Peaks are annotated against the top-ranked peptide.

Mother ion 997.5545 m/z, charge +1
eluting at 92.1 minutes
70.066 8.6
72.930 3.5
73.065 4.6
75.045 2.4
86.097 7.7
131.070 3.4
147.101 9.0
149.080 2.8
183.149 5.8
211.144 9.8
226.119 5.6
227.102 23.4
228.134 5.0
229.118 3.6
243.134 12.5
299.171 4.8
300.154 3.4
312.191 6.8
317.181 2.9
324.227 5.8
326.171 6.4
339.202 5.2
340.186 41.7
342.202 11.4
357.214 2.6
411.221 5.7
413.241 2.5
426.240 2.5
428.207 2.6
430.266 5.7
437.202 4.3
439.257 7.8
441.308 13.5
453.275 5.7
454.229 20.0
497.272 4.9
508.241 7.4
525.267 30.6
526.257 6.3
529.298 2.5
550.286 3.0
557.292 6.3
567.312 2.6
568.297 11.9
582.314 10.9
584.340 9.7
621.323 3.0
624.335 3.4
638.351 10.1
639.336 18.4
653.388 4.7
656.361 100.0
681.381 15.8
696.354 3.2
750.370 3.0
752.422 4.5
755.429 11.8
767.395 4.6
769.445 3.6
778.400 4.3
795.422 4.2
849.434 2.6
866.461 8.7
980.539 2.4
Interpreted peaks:
317.181  y3
430.266  y4
656.361  y6
755.429  y7
243.134  b2
342.202  b3
439.257  b4
568.297  b5
681.381  b6
795.422  b7
866.461  b8
299.171  y3-H2O
413.241  y4-NH3
638.351  y6-H2O
639.336  y6-NH3
550.286  b5-H2O
778.400  b7-NH3
849.434  b8-NH3
653.388  a6
227.102  int. PE
228.134  int. IN
229.118  int. EV
326.171  int. EVP
340.186  int. PEI
454.229  int. PEIN
525.267  int. PEINA
70.066  immonium P
86.097  immonium L/I
Best match: LEVPEINAL (confidence 90%)
PTMs: none | Monoisotopic mass: 996.5492 Da | Error: -1.9 ppm | Matched intensity: 68% | Backbone bonds with an ion: 7 of 8 | Observed mass: 996.547 Da | Residues the ladder does not order: L1-E2

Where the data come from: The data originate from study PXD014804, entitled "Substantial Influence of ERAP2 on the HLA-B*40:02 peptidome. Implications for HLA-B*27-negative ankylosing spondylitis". In terms of species, the sample is from Homo sapiens. Experimental condition: strain: HMy2.C1R transfected with HLA-B*40:02; material: B lymphoblastoid cells; extract: HLA class I-bound peptides (W6/32 immunoaffinity, acid elution). The peptides were measured without protease digestion. How were the spectra acquired? On Q Exactive, using HCD.